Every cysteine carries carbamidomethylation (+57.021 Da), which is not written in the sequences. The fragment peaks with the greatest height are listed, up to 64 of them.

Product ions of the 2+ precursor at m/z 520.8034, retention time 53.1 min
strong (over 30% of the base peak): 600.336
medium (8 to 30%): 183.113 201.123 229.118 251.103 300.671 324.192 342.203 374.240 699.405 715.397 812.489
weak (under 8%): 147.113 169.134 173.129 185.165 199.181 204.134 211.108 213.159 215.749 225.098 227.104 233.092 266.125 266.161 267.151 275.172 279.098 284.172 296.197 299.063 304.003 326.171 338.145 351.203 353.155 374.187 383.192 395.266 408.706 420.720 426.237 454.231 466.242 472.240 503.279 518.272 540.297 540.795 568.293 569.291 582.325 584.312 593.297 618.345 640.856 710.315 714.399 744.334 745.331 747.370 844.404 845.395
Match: EVLVPEVGAK (firm, 99%)
Calculated monoisotopic mass: 1039.5914 Da
Precursor mass error: +0.9 ppm
Intensity explained: 61%
Bonds covered: 7 of 9
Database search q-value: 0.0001
From protein: Mannosyl-oligosaccharide glucosidase (MOGS, A0A3Q1M9D9)
Location: 215-224
Measured neutral mass: 1039.592 Da
Order taken from the database: E1-V2, G8-A9
Peak labels:
ion	m/z
y1	147.113
y3	275.172
y4	374.240
y5	503.279
y6	600.336
y6(2+)	300.671
y7	699.405
y8	812.489
b2	229.118
b3	342.203
y6-H2O	582.325
b2-H2O	211.108
b3-H2O	324.192
a2	201.123
int VL-CO	185.165
int VL	213.159
int PE	227.104
int VPE	326.171
int PEVG	383.192
int PEVGA	454.231

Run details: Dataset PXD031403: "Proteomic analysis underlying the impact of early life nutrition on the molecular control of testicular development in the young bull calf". Material from Bos taurus was analysed. Recorded for this sample: material: testes parenchyma. Peptides were generated by digestion with trypsin. Tandem mass spectra were obtained on Q Exactive by means of HCD fragmentation.